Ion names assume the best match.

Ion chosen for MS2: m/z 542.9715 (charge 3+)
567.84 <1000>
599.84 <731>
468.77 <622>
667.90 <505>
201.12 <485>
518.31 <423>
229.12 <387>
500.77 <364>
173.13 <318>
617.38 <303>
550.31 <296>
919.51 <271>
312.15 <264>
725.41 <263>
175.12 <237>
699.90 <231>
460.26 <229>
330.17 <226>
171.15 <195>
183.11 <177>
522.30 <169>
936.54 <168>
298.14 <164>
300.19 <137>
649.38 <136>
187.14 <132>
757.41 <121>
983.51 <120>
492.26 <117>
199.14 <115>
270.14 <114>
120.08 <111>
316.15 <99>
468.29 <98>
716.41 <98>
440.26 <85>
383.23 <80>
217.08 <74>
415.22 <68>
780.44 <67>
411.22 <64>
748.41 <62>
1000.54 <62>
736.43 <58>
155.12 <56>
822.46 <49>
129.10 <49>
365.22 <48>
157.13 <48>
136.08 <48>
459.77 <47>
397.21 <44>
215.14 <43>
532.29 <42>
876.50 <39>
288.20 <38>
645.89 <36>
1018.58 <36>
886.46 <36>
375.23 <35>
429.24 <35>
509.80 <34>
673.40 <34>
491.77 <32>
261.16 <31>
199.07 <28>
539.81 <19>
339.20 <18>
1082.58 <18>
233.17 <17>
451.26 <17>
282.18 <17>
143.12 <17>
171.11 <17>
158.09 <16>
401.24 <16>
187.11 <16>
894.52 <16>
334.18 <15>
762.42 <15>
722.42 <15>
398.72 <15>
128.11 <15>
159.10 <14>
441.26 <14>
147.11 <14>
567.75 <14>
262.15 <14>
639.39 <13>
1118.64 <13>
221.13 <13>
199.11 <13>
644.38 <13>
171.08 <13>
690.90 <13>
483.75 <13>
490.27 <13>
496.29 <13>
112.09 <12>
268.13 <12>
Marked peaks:
175.12: y1+
288.20: y2+
532.29: y4+
1000.54: y8+
500.77: y8++
550.31: y9++
599.84: y10++
649.38: y11++
699.90: y12++
757.41: y13++
229.12: b2+
330.17: b3+
429.24: b4+
158.09: y1-NH3+
468.29: y4-CH4SO+
886.46: y7-NH3+
936.54: y8-CH4SO+
983.51: y8-NH3+
468.77: y8-CH4SO++
491.77: y8-H2O++
492.26: y8-NH3++
1082.58: y9-NH3+
518.31: y9-CH4SO++
567.84: y10-CH4SO++
617.38: y11-CH4SO++
667.90: y12-CH4SO++
690.90: y12-H2O++
725.41: y13-CH4SO++
748.41: y13-H2O++
312.15: b3-H2O+
411.22: b4-H2O+
201.12: a2+
401.24: a4+
282.18: internal-TVV-H2O
298.14: internal-DTV-H2O
300.19: internal-TVV
316.15: internal-DTV
415.22: internal-DTVV
112.09: R-NH3 immonium
Assignment: LDTVVVPTNRPM(ox)IR - 0.99
Mods: oxidation on M12
Chemical formula: C70H123N21O21S
Theoretical neutral mass: 1625.8923 Da
Cleavages seen: 9 of 13
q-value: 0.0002
Neutral mass: 1625.893 Da

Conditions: Protease: trypsin. Fragmentation was carried out by HCD.